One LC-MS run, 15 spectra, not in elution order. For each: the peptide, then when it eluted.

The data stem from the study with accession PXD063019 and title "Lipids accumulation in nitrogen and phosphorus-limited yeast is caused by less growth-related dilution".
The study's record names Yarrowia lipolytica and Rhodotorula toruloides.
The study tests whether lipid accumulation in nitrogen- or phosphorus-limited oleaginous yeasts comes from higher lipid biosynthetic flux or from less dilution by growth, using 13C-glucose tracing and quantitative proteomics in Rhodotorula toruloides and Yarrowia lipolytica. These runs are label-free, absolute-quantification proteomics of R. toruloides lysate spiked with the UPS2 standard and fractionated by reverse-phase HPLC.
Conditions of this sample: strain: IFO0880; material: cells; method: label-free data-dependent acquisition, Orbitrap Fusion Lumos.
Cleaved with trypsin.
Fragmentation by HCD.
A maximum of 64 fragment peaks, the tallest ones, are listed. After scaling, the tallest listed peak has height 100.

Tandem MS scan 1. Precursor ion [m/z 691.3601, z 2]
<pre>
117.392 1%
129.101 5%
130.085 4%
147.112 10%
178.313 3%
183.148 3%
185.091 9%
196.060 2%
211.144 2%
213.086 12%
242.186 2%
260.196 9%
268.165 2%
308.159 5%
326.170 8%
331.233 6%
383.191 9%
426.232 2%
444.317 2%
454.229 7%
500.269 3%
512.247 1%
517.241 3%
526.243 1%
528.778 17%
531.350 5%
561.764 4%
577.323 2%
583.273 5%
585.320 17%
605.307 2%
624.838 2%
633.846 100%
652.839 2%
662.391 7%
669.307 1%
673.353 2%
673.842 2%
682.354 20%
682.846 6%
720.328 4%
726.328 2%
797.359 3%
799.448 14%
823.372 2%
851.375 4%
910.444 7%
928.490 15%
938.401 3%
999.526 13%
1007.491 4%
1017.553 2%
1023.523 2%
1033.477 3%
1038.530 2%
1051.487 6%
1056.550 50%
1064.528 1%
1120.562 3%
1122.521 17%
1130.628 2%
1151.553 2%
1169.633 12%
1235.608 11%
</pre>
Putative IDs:
#1 DPLGAEHMSLALK [99%]
Fragment ions: 129.10 is y1-H2O | 130.09 is y1-NH3 | 147.11 is y1 | 183.15 is internal PL-CO | 185.09 is a2 | 211.14 is internal PL | 213.09 is b2 | 242.19 is y2-H2O | 260.20 is y2 | 268.17 is internal PLG | 308.16 is b3-H2O | 326.17 is b3 | 331.23 is y3 | 383.19 is b4 | 426.23 is a5 | 444.32 is y4 | 454.23 is b5 | 500.27 is y9^2 | 517.24 is b10-H2O^2 | 526.24 is b10^2 | 528.78 is y10^2 | 531.35 is y5 | 561.76 is b11^2 | 583.27 is b6 | 585.32 is y11^2 | 605.31 is internal PLGAEH | 624.84 is y12-H2O^2 | 633.85 is y12^2 | 662.39 is y6 | 682.35 is parent-H2O^2 | 682.85 is parent-NH3^2 | 720.33 is b7 | 799.45 is y7 | 823.37 is a8 | 851.38 is b8 | 928.49 is y8 | 938.40 is b9 | 999.53 is y9 | 1033.48 is b10-H2O | 1038.53 is y10-H2O | 1051.49 is b10 | 1056.55 is y10 | 1122.52 is b11 | 1169.63 is y11 | 1235.61 is b12
RT (min): 58.3

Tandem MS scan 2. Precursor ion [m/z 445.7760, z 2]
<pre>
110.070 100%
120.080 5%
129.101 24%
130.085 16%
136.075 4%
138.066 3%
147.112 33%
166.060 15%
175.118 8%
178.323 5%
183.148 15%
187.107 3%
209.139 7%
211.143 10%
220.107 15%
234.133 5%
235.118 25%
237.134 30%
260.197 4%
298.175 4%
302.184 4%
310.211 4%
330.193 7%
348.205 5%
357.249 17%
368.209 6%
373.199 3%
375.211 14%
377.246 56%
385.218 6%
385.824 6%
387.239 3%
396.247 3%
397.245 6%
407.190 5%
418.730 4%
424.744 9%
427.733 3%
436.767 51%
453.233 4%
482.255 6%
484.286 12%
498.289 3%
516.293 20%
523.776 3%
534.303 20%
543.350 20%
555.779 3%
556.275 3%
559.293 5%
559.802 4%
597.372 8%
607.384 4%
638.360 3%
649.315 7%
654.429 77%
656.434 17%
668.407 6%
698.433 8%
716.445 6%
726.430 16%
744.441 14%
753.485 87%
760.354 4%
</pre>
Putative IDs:
#1 HPIVSPLK [99%]
Fragment ions: 110.07 is immonium H | 129.10 is y1-H2O | 130.09 is y1-NH3 | 147.11 is y1 | 183.15 is internal PI-CO | 187.11 is internal VS | 211.14 is internal PI | 235.12 is b2 | 260.20 is y2 | 298.18 is internal SPL | 310.21 is internal PIV | 330.19 is b3-H2O | 348.21 is b3 | 357.25 is y3 | 377.25 is y7^2 | 397.25 is internal PIVS | 436.77 is parent-H2O^2 | 516.29 is b5-H2O | 534.30 is b5 | 543.35 is y5 | 607.38 is internal PIVSPL | 656.43 is y6 | 716.45 is a7 | 726.43 is b7-H2O | 744.44 is b7 | 753.49 is y7
RT (min): 31.7

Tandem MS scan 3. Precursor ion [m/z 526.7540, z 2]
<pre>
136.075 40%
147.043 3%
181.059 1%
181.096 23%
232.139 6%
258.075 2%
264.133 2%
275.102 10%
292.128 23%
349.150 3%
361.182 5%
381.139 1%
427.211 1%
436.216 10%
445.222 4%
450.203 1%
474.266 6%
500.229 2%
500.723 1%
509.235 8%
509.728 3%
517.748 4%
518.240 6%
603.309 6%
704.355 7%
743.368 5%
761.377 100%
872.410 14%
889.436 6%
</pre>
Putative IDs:
#1 YQGTELEGR [99%]
Fragment ions: 136.08 is immonium Y | 232.14 is y2 | 264.13 is a2 | 275.10 is b2-NH3 | 292.13 is b2 | 349.15 is b3 | 361.18 is y3 | 436.22 is y8-H2O^2 | 445.22 is y8^2 | 474.27 is y4 | 517.75 is parent-H2O^2 | 518.24 is parent-NH3^2 | 603.31 is y5 | 704.36 is y6 | 743.37 is y7-H2O | 761.38 is y7 | 872.41 is y8-NH3 | 889.44 is y8
RT (min): 23.1

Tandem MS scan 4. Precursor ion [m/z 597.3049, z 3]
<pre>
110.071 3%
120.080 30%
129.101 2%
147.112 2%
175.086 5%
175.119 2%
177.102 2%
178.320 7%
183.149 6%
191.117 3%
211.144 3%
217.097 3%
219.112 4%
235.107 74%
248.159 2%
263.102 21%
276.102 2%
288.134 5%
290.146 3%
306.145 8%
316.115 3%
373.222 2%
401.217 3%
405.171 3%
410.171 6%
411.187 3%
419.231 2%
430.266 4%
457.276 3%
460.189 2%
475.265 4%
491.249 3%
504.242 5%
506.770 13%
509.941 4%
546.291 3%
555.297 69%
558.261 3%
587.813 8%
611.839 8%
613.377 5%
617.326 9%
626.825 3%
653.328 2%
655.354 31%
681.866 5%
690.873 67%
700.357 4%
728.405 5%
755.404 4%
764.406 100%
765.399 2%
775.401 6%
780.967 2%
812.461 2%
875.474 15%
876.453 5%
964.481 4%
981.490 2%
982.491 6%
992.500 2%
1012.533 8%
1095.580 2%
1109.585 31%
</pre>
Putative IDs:
#1 DFFASLPHFDRPGVGK [99%]
Fragment ions: 110.07 is immonium H | 120.08 is immonium F | 129.10 is y1-H2O | 147.11 is y1 | 183.15 is internal LP-CO | 191.12 is internal FA-CO | 211.14 is internal LP | 219.11 is internal FA | 235.11 is a2 | 263.10 is b2 | 288.13 is internal FAS-H2O | 306.15 is internal FAS | 410.17 is b3 | 419.23 is internal FASL | 457.28 is y5 | 506.77 is y9^2 | 509.94 is y14^3 | 546.29 is y10-H2O^2 | 555.30 is y10^2 | 611.84 is y11^2 | 613.38 is y6 | 655.35 is y12^2 | 681.87 is y13-H2O^2 | 690.87 is y13^2 | 728.41 is y7 | 755.40 is y14-H2O^2 | 764.41 is y14^2 | 875.47 is y8 | 1012.53 is y9 | 1109.59 is y10
RT (min): 71.8

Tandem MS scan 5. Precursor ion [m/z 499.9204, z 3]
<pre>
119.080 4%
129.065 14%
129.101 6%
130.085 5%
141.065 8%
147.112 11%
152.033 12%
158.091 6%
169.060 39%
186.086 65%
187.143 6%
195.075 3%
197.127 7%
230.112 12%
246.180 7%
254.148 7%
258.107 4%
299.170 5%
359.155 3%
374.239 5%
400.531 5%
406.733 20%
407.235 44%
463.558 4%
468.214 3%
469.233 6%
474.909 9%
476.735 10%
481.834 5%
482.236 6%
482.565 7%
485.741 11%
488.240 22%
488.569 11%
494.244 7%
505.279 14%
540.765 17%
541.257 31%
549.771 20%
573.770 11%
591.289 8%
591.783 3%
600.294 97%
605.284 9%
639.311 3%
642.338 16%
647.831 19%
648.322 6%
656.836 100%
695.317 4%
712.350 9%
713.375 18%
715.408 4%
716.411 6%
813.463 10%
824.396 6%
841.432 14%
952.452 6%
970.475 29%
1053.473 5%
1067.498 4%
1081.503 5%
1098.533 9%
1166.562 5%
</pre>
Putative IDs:
#1 GQLTQEQAHMQVK [99%]
Fragment ions: 129.10 is y1-H2O | 130.09 is y1-NH3 | 147.11 is y1 | 158.09 is a2 | 169.06 is b2-NH3 | 186.09 is b2 | 230.11 is internal TQ | 246.18 is y2 | 258.11 is internal QE | 299.17 is b3 | 359.16 is internal TQE | 374.24 is y3 | 400.53 is y10^3 | 476.74 is y8-H2O^2 | 485.74 is y8^2 | 494.24 is parent-NH3^3 | 505.28 is y4 | 540.77 is y9-H2O^2 | 541.26 is y9-NH3^2 | 549.77 is y9^2 | 591.29 is y10-H2O^2 | 591.78 is y10-NH3^2 | 600.29 is y10^2 | 639.31 is b6-H2O | 642.34 is y5 | 647.83 is y11-H2O^2 | 648.32 is y11-NH3^2 | 656.84 is y11^2 | 712.35 is y12-NH3^2 | 713.38 is y6 | 841.43 is y7 | 970.48 is y8 | 1081.50 is y9-NH3 | 1098.53 is y9
RT (min): 26.8

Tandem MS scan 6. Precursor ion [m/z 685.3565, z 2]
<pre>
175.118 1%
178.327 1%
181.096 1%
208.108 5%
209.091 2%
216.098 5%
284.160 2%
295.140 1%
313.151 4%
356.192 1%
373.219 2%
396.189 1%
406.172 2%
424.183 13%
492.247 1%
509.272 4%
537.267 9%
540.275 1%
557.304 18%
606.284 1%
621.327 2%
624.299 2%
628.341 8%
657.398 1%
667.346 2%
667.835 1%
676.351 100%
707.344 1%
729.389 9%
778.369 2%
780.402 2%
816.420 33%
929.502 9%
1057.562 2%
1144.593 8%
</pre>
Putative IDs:
#1 QPSQISTAPSPTR [99%]
Fragment ions: 175.12 is y1 | 208.11 is b2-H2O | 209.09 is b2-NH3 | 216.10 is internal SQ | 295.14 is b3-H2O | 313.15 is b3 | 356.19 is y3-NH3 | 373.22 is y3 | 424.18 is b4-NH3 | 537.27 is b5-NH3 | 540.28 is y5-NH3 | 557.30 is y5 | 621.33 is y12^2 | 624.30 is b6-NH3 | 628.34 is y6 | 676.35 is parent-H2O^2 | 729.39 is y7 | 816.42 is y8 | 929.50 is y9 | 1057.56 is y10 | 1144.59 is y11
RT (min): 26.9

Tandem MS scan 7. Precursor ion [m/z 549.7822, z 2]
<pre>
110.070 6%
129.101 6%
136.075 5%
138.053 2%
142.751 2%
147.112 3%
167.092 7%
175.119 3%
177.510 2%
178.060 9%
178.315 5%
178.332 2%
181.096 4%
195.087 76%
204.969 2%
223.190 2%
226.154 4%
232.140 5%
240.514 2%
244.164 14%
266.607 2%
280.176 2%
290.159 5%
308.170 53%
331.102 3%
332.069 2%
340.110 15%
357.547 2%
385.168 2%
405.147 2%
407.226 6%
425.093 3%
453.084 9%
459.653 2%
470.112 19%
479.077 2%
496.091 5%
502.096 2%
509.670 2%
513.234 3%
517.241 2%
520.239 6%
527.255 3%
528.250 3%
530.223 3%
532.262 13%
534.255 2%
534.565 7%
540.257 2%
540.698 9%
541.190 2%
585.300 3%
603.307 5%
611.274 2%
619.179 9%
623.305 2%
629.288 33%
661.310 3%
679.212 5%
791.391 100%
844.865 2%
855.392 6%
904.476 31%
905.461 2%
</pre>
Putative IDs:
#1 GHLPASEYPK [99%]
Fragment ions: 110.07 is immonium H | 129.10 is y1-H2O | 136.08 is immonium Y | 147.11 is y1 | 167.09 is a2 | 195.09 is b2 | 226.15 is y2-H2O | 244.16 is y2 | 280.18 is a3 | 290.16 is b3-H2O | 308.17 is b3 | 385.17 is internal PASE | 407.23 is y3 | 623.31 is y5 | 791.39 is y7 | 855.39 is b8 | 904.48 is y8
RT (min): 23.3

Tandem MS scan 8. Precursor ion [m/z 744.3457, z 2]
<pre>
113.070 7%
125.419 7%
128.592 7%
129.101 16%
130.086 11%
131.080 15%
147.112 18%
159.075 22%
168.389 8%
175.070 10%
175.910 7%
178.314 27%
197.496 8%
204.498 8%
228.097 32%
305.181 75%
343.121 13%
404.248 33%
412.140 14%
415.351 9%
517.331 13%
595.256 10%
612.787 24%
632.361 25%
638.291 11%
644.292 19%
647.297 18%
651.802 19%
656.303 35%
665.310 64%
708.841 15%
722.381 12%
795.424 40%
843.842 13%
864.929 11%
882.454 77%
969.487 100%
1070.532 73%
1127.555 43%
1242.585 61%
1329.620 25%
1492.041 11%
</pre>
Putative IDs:
#1 ASSDGTSSYDIVSAK [99%]
Fragment ions: 129.10 is y1-H2O | 130.09 is y1-NH3 | 131.08 is a2 | 147.11 is y1 | 159.08 is b2 | 175.07 is internal SS | 228.10 is b3-H2O | 305.18 is y3 | 343.12 is b4-H2O | 404.25 is y4 | 517.33 is y5 | 612.79 is y12-H2O^2 | 632.36 is y6 | 656.30 is y13-H2O^2 | 665.31 is y13^2 | 795.42 is y7 | 882.45 is y8 | 969.49 is y9 | 1070.53 is y10 | 1127.56 is y11 | 1242.59 is y12 | 1329.62 is y13
RT (min): 39.3

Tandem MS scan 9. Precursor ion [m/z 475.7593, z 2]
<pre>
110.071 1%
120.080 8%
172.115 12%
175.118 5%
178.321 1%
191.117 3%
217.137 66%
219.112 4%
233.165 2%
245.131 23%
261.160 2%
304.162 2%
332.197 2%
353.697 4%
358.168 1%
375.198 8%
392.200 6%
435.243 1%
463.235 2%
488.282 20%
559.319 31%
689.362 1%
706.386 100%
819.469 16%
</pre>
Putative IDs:
#1 MLFALAER [99%]
Fragment ions: 120.08 is immonium F | 175.12 is y1 | 191.12 is internal FA-CO | 217.14 is a2 | 219.11 is internal FA | 233.17 is internal LF-CO | 245.13 is b2 | 261.16 is internal LF | 304.16 is y2 | 332.20 is internal LFA | 353.70 is y6^2 | 358.17 is y3-NH3 | 375.20 is y3 | 392.20 is b3 | 435.24 is a4 | 463.24 is b4 | 488.28 is y4 | 559.32 is y5 | 689.36 is y6-NH3 | 706.39 is y6 | 819.47 is y7
RT (min): 64.5

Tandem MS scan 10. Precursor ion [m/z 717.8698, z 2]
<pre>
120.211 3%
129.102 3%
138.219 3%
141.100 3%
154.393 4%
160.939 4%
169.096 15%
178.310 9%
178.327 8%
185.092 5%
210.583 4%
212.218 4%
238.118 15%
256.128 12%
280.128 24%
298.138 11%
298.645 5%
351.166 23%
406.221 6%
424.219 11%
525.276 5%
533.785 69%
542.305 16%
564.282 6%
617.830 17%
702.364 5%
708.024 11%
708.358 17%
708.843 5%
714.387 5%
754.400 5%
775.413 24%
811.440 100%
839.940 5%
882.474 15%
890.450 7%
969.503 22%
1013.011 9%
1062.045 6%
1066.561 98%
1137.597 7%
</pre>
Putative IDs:
#1 [Acetyl]-SAPAPSAPATPAQAR [99%]
Fragment ions: 169.10 is internal AP | 185.09 is internal PS | 238.12 is internal APS-H2O | 256.13 is internal APS | 280.13 is b3-H2O | 298.14 is b3 | 351.17 is b4-H2O | 406.22 is y8^2 | 424.22 is internal PAPSA | 525.28 is y5-NH3 | 533.79 is y11^2 | 542.31 is y5 | 617.83 is y13^2 | 714.39 is y7 | 811.44 is y8 | 882.47 is y9 | 969.50 is y10 | 1066.56 is y11 | 1137.60 is y12
RT (min): 30.6

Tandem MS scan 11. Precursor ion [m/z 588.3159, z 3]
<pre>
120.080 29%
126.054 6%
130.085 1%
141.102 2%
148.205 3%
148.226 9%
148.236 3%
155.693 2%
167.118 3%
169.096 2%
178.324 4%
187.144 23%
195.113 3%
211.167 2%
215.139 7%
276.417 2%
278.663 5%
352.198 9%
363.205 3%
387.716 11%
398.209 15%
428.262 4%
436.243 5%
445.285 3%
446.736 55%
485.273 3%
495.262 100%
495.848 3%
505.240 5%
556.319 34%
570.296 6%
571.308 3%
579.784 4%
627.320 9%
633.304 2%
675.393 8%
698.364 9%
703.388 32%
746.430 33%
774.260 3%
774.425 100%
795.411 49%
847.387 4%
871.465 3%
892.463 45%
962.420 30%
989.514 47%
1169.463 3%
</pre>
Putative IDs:
#1 RASLQFAPPPAGPNSPR [99%]
Fragment ions: 120.08 is immonium F | 141.10 is internal AP-CO | 167.12 is internal PP-CO | 169.10 is internal AP | 195.11 is internal PP | 278.66 is b5^2 | 352.20 is b6^2 | 363.21 is internal APPP | 387.72 is b7^2 | 398.21 is y8^2 | 428.26 is b4 | 436.24 is b8^2 | 446.74 is y9^2 | 495.26 is y10^2 | 556.32 is b5 | 570.30 is y5 | 627.32 is y6 | 675.39 is a6 | 698.36 is y7 | 703.39 is b6 | 746.43 is a7 | 774.43 is b7 | 795.41 is y8 | 892.46 is y9 | 989.51 is y10
RT (min): 44.5

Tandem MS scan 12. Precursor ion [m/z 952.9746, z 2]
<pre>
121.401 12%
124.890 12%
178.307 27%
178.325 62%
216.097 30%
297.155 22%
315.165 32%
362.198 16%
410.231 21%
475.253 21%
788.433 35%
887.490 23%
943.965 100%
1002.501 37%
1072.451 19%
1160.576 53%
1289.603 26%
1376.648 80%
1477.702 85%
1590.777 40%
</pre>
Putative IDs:
#1 QSVLTSESADVAELAQEK [99%]
Fragment ions: 216.10 is b2 | 297.16 is b3-H2O | 315.17 is b3 | 475.25 is y4 | 887.49 is y8 | 943.97 is parent-H2O^2 | 1002.50 is y9 | 1160.58 is y11 | 1289.60 is y12 | 1376.65 is y13 | 1477.70 is y14 | 1590.78 is y15
RT (min): 62.5

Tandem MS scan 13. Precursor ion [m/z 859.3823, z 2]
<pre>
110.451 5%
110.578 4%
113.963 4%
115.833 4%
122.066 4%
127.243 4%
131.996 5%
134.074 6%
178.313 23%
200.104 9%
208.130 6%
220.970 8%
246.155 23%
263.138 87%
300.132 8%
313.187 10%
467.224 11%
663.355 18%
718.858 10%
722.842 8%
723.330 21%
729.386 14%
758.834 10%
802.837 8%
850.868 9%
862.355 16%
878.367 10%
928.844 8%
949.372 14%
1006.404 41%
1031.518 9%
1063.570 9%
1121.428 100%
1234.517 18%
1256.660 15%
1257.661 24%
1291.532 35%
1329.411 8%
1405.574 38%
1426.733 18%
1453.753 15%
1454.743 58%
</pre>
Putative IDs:
#1 IAQNGIDGSWC[Nethylmaleimide]SDAR [99%]
Fragment ions: 200.10 is internal AQ | 246.16 is y2 | 300.13 is internal QNG | 313.19 is b3 | 467.22 is b5-NH3 | 802.84 is y14^2 | 850.87 is parent-NH3^2 | 862.36 is y6 | 949.37 is y7 | 1006.40 is y8 | 1121.43 is y9 | 1234.52 is y10 | 1291.53 is y11 | 1405.57 is y12
RT (min): 55.6

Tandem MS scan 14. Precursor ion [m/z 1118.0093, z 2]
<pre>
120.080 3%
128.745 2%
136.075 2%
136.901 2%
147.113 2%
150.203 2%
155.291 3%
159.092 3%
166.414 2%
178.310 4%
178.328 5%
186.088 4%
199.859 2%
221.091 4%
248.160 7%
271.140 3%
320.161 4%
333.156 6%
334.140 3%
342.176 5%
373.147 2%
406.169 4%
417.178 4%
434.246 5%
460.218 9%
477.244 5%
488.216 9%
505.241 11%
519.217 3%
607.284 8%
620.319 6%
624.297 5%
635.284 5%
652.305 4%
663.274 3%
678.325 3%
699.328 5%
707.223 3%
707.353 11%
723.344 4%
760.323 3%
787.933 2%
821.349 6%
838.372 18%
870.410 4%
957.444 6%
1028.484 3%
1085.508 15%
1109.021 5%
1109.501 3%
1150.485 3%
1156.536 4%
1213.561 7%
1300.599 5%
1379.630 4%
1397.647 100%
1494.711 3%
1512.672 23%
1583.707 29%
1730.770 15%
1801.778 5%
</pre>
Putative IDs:
#1 YGVNAFADPSGAGASYSWWTK [99%]
Fragment ions: 120.08 is immonium F | 136.08 is immonium Y | 147.11 is y1 | 159.09 is immonium W | 186.09 is internal NA | 221.09 is b2 | 248.16 is y2 | 271.14 is internal GVN | 320.16 is b3 | 333.16 is internal NAF | 334.14 is internal FAD | 342.18 is internal GVNA | 417.18 is b4-NH3 | 477.24 is a5 | 488.22 is b5-NH3 | 505.24 is b5 | 607.28 is y11^2 | 620.32 is y4 | 635.28 is b6-NH3 | 652.31 is b6 | 699.33 is y13^2 | 707.35 is y5 | 723.34 is b7 | 821.35 is b8-NH3 | 838.37 is b8 | 870.41 is y6 | 957.44 is y7 | 1028.48 is y8 | 1085.51 is y9 | 1109.50 is parent-NH3^2 | 1156.54 is y10 | 1213.56 is y11 | 1300.60 is y12 | 1379.63 is y13-H2O | 1397.65 is y13 | 1512.67 is y14 | 1583.71 is y15 | 1730.77 is y16 | 1801.78 is b18
RT (min): 78.2

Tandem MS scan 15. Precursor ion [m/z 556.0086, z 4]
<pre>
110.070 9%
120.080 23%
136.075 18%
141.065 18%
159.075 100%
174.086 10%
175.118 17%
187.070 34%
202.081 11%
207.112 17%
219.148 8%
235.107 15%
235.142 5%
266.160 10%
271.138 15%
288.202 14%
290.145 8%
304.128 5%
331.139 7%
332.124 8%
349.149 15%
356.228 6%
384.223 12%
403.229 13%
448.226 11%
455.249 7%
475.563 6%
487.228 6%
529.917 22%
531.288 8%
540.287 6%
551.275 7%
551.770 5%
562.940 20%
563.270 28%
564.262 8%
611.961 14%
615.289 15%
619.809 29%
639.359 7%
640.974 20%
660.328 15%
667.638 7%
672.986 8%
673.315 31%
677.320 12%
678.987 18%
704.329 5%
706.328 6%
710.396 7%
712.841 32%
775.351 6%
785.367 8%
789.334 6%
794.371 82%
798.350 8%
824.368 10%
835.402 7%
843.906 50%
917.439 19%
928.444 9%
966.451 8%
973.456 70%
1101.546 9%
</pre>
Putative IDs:
#1 DANSFVYADHKPTDEQIDR [99%]
Fragment ions: 110.07 is immonium H | 120.08 is immonium F | 136.08 is immonium Y | 159.08 is a2 | 174.09 is internal NS-CO | 175.12 is y1 | 187.07 is b2 | 202.08 is internal NS | 207.11 is internal SF-CO | 235.11 is internal SF | 266.16 is internal HK | 290.15 is y2 | 331.14 is internal NSF-H2O | 349.15 is internal NSF | 403.23 is y3 | 475.56 is y12^3 | 487.23 is y8^2 | 529.92 is y13^3 | 531.29 is y4 | 551.28 is y9^2 | 562.94 is y14^3 | 563.27 is y14^3+i | 611.96 is y15^3 | 619.81 is y10^2 | 640.97 is y16^3 | 660.33 is y5 | 673.32 is b12^2 | 677.32 is y11^2 | 678.99 is y17^3 | 704.33 is y12-NH3^2 | 712.84 is y12^2 | 775.35 is y6 | 785.37 is y13-H2O^2 | 794.37 is y13^2 | 835.40 is y14-NH3^2 | 843.91 is y14^2 | 917.44 is y15^2 | 966.45 is b17^2 | 973.46 is y8 | 1101.55 is y9
RT (min): 39.7